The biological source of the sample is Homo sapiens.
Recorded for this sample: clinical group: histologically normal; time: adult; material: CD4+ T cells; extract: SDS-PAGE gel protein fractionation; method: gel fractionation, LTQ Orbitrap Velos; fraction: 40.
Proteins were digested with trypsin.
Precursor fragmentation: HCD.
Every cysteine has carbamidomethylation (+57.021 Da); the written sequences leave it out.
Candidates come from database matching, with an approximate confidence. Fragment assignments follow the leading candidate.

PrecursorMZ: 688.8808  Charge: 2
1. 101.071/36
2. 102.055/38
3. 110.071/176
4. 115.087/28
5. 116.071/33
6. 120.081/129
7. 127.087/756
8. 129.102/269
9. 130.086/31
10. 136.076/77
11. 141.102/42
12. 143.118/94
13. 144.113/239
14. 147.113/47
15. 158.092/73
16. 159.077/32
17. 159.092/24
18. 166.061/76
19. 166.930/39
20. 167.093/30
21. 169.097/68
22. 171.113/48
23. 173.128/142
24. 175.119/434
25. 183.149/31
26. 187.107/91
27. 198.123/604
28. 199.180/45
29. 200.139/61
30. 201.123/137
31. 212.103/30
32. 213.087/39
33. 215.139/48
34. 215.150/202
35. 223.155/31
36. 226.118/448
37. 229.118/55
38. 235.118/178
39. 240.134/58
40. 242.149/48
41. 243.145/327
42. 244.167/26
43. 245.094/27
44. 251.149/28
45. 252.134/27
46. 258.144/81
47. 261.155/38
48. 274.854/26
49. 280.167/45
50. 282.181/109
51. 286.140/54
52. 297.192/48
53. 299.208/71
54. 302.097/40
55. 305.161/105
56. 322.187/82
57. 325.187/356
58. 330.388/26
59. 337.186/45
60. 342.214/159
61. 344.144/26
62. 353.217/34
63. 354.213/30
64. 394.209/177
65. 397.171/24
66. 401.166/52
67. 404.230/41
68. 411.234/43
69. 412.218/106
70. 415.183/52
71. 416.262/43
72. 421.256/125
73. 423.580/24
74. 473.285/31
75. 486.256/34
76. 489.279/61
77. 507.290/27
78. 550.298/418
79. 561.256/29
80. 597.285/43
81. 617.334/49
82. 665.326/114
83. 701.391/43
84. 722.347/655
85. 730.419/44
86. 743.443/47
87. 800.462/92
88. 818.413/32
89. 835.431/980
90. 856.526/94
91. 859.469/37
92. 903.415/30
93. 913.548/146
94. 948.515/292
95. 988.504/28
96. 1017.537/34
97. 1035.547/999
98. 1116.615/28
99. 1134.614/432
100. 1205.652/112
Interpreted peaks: 102.055 -> imm E | 120.081 -> imm F | 143.118 -> int. AV-CO | 144.113 -> a1 | 158.092 -> y1-NH3 | 169.097 -> int. VS-H2O | 171.113 -> int. AV | 173.128 -> int. SI-CO | 175.119 -> y1 | 187.107 -> int. VS | 201.123 -> int. SI | 215.150 -> a2 | 226.118 -> b2-NH3 | 229.118 -> int. EV | 240.134 -> int. AVS-H2O | 243.145 -> b2 | 258.144 -> int. AVS | 286.140 -> int. LGD | 302.097 -> int. GDE | 305.161 -> y2-NH3 | 322.187 -> y2 | 325.187 -> b3-NH3 | 342.214 -> b3 | 344.144 -> int. DEV | 401.166 -> int. GDEV | 404.230 -> y3-NH3 | 411.234 -> b4-H2O | 412.218 -> b4-NH3 | 415.183 -> int. LGDE | 421.256 -> y3 | 550.298 -> y4 | 665.326 -> y5 | 722.347 -> y6 | 835.431 -> y7 | 948.515 -> y8 | 1017.537 -> y9-H2O | 1035.547 -> y9 | 1134.614 -> y10 | 1205.652 -> y11
Plausible peptides:
1. (+43.01)-KAVSILGDEVFR, 99%
Chemical formula: C61H101N17O19
Calculated mass: 1375.7460 Da
Share of listed intensity explained: 64%
Cleavages seen: 11 of 11
Measured neutral mass: 1375.747 Da